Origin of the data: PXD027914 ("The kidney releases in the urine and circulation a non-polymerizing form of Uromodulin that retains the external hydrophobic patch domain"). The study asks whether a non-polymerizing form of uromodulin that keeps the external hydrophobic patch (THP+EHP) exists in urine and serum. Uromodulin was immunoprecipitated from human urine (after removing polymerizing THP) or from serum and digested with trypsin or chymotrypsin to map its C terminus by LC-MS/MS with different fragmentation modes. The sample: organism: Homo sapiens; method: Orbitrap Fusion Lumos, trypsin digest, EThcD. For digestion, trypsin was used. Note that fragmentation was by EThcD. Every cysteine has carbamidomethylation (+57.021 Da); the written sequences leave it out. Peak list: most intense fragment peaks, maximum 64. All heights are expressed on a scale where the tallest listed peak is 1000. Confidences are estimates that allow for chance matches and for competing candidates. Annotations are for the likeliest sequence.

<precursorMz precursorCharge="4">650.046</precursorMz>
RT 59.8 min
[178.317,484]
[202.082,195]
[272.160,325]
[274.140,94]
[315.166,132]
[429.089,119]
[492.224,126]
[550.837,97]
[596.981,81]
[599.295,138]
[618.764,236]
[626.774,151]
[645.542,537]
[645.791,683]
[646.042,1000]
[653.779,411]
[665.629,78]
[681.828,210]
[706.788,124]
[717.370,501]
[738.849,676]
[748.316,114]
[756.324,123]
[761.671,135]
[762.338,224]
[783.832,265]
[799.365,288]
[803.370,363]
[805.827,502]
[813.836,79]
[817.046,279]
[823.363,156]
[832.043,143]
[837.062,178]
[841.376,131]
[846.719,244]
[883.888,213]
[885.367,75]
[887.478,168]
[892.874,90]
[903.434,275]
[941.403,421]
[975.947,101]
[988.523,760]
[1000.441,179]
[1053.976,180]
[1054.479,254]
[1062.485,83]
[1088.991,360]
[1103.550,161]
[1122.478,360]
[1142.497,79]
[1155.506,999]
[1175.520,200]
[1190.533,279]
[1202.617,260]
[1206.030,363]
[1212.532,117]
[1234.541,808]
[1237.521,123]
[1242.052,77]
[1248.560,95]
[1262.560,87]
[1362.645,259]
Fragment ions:
mz,ion
626.774,y10++
706.788,y11++ +C
756.324,y12++ +V
813.836,y13++ +D
892.874,y15++ +GT
665.629,y17+++ +PL
761.671,y19+++ +CK
799.365,y20+++ +L
599.295,z5
1122.478,z9
618.764,z10++ +N
748.316,z12++ +VC
805.827,z13++ +D
941.403,z16++ +LGT
1053.976,z18++ +KP
1190.533,z20++ +LC
832.043,z21+++ +N
202.082,b2 +SN
315.166,b3 +L
492.224,c4
717.370,c6 +KP
887.478,c8 +LG
988.523,c9 +T
1103.550,c10 +D
1202.617,c11 +V
1362.645,c12 +C
681.828,c12++
738.849,c13++ +N
803.370,c14++ +E
1000.441,c17++ +CHP
1155.506,c19++ +FY
1206.030,c20++ +T
1234.541,c21++ +G
823.363,c21+++
1237.521,z10+H
645.542,p-H2O++++
645.791,p-NH3++++
272.160,int(LGT)
646.042,p-NH3++++ M+1
1054.479,z18++ M+1
Interpretation: SNLCKPLGTDVCNECHPFYTGK - 0.99
Modified residues: only the fixed ones
Formula: C110H169N31O36S3
Monoisotopic mass: 2596.1509 Da
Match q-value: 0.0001
Observed mass: 2596.155 Da
Residues the ladder does not order: C15-P17, F18-Y19